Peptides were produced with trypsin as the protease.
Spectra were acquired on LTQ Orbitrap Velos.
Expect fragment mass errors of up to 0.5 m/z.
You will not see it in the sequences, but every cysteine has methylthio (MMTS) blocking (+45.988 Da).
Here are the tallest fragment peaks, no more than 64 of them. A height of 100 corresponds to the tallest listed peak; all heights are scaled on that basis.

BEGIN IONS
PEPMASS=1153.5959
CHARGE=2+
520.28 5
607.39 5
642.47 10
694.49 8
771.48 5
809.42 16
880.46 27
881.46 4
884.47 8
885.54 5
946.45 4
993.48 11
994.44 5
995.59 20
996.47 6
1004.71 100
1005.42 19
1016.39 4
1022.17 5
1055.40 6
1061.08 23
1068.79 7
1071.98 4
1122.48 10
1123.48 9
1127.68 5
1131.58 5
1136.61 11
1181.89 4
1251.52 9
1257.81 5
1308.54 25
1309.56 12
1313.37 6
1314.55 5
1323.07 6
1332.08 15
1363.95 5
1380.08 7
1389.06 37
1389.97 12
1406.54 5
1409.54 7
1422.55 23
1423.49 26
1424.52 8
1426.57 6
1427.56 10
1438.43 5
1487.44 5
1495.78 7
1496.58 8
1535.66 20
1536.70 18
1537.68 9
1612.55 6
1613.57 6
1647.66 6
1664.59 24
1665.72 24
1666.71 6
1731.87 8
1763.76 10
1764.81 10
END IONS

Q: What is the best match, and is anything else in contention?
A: GQLPFVELNGEEIADSSFIIK
Confidence: 99%

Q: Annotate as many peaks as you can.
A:
| m/z | ion |
|---|---|
| 1004.71 | y18²⁺ |
| 880.46 | y8 |
| 1308.54 | y12 |
| 1664.59 | y15 |
| 1665.72 | y15 13C |
| 1061.08 | y19²⁺ |
| 1422.55 | y13 |
| 1535.66 | y14 |
| 995.59 | y18-H2O²⁺ |
| 1536.70 | y14 13C |
| 809.42 | y7 |
| 1309.56 | y12 13C |
| 993.48 | y9 |
| 1122.48 | y10 |
| 1764.81 | y16 13C |
| 1763.76 | y16 |
| 1251.52 | y11 |
| 1123.48 | y10 13C |
| 694.49 | y6 |
| 884.47 | b8 |
| 1409.54 | b13-NH3 |
| 1426.57 | b13 |
| 1613.57 | b15 13C |
| 1647.66 | y15-NH3 |
| 1612.55 | b15 |
| 1313.37 | b12 |
| 1055.40 | b10 |
| 885.54 | b8 13C |
| 607.39 | y5 |
| 771.48 | b7 |
| 994.44 | y9 13C |
| 1314.55 | b12 13C |
| 520.28 | y4 |
| 881.46 | y8 13C |

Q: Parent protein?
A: Failed axon connections (BEMITA_LOCUS5157, A0A9P0A5B6), residues 53 to 73.

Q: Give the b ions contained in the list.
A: b7, b8, b10, b12, b13 and b15.

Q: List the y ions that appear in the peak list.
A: y4, y5, y6, y7, y8, y9, y10, y11, y12, y13, y14, y15, y16, y18 and y19.

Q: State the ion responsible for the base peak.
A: m/z 1004.71 is identified as y18²⁺, representing the last 18 residues (PFVELNGEEIADSSFIIK), charge 2+.